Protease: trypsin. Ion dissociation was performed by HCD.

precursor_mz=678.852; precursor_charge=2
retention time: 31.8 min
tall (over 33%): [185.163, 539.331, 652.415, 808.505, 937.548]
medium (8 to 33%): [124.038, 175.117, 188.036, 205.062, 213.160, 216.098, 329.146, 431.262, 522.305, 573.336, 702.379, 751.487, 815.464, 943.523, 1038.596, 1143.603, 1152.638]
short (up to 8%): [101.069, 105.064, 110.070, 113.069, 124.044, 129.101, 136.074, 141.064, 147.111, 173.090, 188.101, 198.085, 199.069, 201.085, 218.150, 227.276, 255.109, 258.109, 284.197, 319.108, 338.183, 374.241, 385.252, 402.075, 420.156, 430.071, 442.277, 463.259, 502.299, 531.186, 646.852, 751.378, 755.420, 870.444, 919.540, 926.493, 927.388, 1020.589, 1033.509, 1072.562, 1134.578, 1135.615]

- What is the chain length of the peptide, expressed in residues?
  Its length is 13 residues.

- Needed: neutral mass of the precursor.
  (m/z − 1.00728) × 2 = 1355.689 Da.

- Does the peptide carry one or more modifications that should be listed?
  Yes; oxidation on M2.

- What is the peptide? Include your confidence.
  {"GM[+15.9949]NTEGVLPGPLR": "99%"}

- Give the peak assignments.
  175.117: y1, 385.252: y3, 442.277: y4, 539.331: y5, 652.415: y6, 751.487: y7, 808.505: y8, 937.548: y9, 1038.596: y10, 1152.638: y11, 205.062: b2, 319.108: b3, 420.156: b4, 522.305: y5-NH3, 919.540: y9-H2O, 1020.589: y10-H2O, 1135.615: y11-NH3, 141.064: b2-CH4SO, 255.109: b3-CH4SO, 531.186: b5-H2O, 646.852: parent-CH4SO++, 188.101: internal NT-CO, 198.085: internal NT-H2O, 216.098: internal NT
Probable co-eluting peptide: LVAEQIEAAGGVAK [z=2] - 147.111: y1, 213.160: b2, 218.150: y2, 284.197: b3, 374.241: y4, 431.262: y5, 502.299: y6, 573.336: y7, 702.379: y8, 815.464: y9, 943.523: y10, 1072.562: y11, 1143.603: y12